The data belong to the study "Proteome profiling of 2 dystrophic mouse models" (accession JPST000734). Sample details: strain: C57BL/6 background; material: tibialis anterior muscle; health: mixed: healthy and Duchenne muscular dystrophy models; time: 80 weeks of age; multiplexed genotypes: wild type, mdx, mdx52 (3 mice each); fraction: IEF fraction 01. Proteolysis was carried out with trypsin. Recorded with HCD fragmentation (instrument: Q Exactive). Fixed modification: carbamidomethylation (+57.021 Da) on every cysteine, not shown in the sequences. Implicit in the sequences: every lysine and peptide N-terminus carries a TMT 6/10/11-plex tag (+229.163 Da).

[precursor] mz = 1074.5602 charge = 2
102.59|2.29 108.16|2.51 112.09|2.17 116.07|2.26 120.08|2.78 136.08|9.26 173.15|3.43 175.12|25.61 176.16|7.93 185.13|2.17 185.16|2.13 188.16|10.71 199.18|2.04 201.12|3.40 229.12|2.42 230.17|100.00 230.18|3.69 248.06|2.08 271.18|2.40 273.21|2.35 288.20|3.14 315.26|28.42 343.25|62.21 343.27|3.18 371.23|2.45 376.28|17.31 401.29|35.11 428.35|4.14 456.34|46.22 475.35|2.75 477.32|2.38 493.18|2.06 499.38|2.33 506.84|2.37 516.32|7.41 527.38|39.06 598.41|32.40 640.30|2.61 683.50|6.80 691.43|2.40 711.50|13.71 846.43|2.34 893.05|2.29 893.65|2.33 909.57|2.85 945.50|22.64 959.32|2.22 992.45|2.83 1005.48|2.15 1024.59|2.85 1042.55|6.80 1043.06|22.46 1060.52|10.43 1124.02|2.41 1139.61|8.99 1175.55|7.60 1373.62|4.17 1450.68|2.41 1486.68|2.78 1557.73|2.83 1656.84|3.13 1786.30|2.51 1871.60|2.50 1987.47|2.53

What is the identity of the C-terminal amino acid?
R = arginine.

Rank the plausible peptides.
{"LLAALM(ox)DDDVGSGEDLLR": 0.99}

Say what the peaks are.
[(175.12, "y1"), (288.20, "y2"), (401.29, "y3"), (516.32, "y4"), (846.43, "y8"), (945.50, "y9"), (1060.52, "y10"), (1175.55, "y11"), (343.25, "b1"), (456.34, "b2"), (527.38, "b3"), (598.41, "b4"), (711.50, "b5"), (271.18, "y2-NH3"), (1373.62, "y13-CH4SO"), (909.57, "b7-CH4SO"), (1024.59, "b8-CH4SO"), (1139.61, "b9-CH4SO"), (315.26, "a1"), (428.35, "a2"), (499.38, "a3"), (683.50, "a5"), (1042.55, "parent-CH4SO^2"), (185.13, "int LA"), (201.12, "int DL-CO"), (229.12, "int DL"), (112.09, "imm(R-NH3)"), (230.17, "tag ion")]

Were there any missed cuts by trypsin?
No, none.